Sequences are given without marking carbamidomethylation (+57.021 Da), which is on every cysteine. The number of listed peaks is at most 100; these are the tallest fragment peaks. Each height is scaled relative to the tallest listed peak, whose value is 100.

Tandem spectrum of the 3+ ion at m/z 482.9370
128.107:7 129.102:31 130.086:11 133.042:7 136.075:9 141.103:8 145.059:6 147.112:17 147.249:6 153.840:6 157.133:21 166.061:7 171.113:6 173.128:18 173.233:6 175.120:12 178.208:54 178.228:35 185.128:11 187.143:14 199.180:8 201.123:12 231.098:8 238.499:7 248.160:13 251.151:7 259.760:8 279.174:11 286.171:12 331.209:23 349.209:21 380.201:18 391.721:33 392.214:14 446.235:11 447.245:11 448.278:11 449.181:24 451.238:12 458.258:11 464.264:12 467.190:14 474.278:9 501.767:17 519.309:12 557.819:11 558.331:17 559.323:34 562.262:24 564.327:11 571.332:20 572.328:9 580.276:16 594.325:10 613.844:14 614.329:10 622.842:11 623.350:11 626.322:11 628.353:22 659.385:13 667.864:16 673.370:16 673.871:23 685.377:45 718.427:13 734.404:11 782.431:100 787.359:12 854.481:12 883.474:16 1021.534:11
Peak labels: y1 +R 175.120, y3 +WI 474.278, y4 +P 571.332, y4(2+) 286.171, y5 +G 628.353, y6 +G 685.377, y7 +P 782.431, y7(2+) 391.721, y8 +T 883.474, b2 +LA 185.128, b4 +K[+114.0429]H 564.327, y9-H2O(2+) 501.767, y10-H2O(2+) 622.842, a2 157.133, int(AK[+114.0429]H) 451.238
Sequence: LAK[+114.0429]HTPGGPWIR
Confidence: 0.99
Other candidates: none found
Formula: C66H103N21O16; Mass error: +0.0 ppm; Backbone bonds with an ion: 8 of 11; Protein: Mannose-1-phosphate guanylyltransferase regulatory subunit alpha (GMPPA, Q96IJ6); Protein positions: 273-284; Taxon: Homo sapiens; Order not shown by the fragments: L1-A2, K3-H4, W10-I11

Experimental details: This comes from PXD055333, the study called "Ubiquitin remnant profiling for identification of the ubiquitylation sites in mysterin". The material is from Homo sapiens. Recorded for this sample: strain: HEK293T; material: cells; genotype: mysterin RING finger mutant (H4014N) overexpression; extract: K-ε-GG ubiquitin remnant peptide enrichment. Digestion enzyme: trypsin. Spectra were acquired by HCD fragmentation; the instrument was Orbitrap Fusion Lumos.